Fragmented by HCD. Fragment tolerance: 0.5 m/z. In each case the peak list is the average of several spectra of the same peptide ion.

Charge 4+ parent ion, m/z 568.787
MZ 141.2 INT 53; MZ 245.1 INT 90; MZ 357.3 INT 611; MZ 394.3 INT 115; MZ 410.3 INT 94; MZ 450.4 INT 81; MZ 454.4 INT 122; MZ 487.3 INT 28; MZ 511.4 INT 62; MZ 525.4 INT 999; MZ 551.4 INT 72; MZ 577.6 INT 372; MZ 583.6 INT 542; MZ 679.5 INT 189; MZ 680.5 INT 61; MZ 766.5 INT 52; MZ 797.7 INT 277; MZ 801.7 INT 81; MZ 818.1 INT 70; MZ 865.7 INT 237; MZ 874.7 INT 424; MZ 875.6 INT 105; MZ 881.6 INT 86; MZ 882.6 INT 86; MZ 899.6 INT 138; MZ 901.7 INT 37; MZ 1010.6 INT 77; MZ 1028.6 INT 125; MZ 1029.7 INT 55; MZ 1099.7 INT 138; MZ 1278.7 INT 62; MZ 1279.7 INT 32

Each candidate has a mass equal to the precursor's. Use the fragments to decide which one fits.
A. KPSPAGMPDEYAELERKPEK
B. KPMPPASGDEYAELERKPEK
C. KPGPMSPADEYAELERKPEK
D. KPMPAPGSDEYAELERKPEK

D: KPMPAPGSDEYAELERKPEK.

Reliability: high, 99%
Fragment assignments: 525.4 -> b5, 357.3 -> b3, 583.6 -> y15³⁺, 874.7 -> y15²⁺, 797.7 -> y13²⁺, 865.7 -> y15-H2O²⁺, 679.5 -> b7, 899.6 -> y7, 1099.7 -> y9, 1028.6 -> y8, 454.4 -> b4, 881.6 -> b9, 450.4 -> y7²⁺, 1010.6 -> b10, 680.5 -> b7 iso1, 1029.7 -> y8 iso1, 766.5 -> b8